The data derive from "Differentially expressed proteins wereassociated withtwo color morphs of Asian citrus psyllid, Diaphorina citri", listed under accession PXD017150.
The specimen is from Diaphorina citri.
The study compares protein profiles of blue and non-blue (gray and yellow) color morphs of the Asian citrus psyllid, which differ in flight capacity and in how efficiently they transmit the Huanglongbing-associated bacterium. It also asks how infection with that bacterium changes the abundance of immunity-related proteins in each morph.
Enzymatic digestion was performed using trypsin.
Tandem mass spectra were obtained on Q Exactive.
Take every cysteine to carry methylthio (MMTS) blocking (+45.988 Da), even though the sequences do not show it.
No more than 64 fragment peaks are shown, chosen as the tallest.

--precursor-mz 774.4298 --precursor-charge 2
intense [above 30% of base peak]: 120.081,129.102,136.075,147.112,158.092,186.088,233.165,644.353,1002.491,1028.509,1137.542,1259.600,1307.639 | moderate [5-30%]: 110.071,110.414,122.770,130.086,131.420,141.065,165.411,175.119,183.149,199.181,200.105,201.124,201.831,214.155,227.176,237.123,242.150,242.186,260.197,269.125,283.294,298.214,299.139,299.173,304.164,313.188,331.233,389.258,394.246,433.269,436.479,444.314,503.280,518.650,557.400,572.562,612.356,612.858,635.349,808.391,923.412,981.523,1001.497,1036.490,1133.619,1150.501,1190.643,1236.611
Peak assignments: y1 at 147.112 | y2 at 260.197 | y3 at 331.233 | y4 at 444.314 | y5 at 557.400 | y10 at 1133.619 | y11 at 1190.643 | y12^2 at 644.353 | y1-H2O at 129.102 | y1-NH3 at 130.086 | y2-H2O at 242.186 | y12-CH4SO^2 at 612.356 | y12-H2O^2 at 635.349 | a2 at 233.165 | int. IIA at 298.214 | imm. F at 120.081 | y12-CH4SO^2+i at 612.858
Hits: {"FLPGSNDM[Oxidation]IIIALK": 0.99}
Mods: oxidation on M8 | Theoretical neutral mass: 1546.8429 Da | Precursor error: +1.4 ppm | Bonds covered: 8 of 13 | Protein: Apyrase-like (LOC103522838, A0A1S3DS04) | Organism: Diaphorina citri | Measured neutral mass: 1546.845 Da
Further peaks fit a co-eluting peptide: QLAVTLDQCAIATR [z=2] - y1 at 175.119 | b2 at 242.150 | b3 at 313.188 | y9 at 1036.490 | y10 at 1137.542 | y11 at 1236.611 | y12 at 1307.639